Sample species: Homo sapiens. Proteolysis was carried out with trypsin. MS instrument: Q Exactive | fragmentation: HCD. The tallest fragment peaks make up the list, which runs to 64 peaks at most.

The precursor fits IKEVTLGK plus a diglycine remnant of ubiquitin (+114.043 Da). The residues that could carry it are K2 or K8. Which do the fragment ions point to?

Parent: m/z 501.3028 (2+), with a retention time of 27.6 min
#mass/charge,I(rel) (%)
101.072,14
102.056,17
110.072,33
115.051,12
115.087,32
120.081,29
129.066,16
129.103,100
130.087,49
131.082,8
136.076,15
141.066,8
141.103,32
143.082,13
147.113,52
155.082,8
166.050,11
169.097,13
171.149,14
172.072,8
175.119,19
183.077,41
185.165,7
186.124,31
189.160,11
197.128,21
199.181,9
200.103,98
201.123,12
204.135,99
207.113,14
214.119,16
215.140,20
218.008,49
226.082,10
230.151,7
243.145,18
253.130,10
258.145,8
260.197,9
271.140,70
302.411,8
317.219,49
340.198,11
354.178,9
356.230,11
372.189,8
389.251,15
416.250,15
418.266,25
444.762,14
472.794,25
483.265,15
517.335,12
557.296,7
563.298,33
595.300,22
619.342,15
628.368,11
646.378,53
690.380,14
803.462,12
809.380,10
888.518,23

Fits K2, not K8: y1 at 147.113, y2 at 204.135 and y6 at 646.378. The modification is assigned to K2: IK[GG]EVTLGK.

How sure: 99%
Peak identities:
ion	m/z
y1 +K	147.113
y2 +G	204.135
y3 +L	317.219
y4 +T	418.266
y5 +V	517.335
y6 +E	646.378
y7 +K[GG]	888.518
y7++	444.762
b2 +IK[GG]	356.230
y1-H2O	129.103
y1-NH3	130.087
y2-H2O	186.124
y4-NH3++	201.123
y6-H2O	628.368
imm(E)	102.056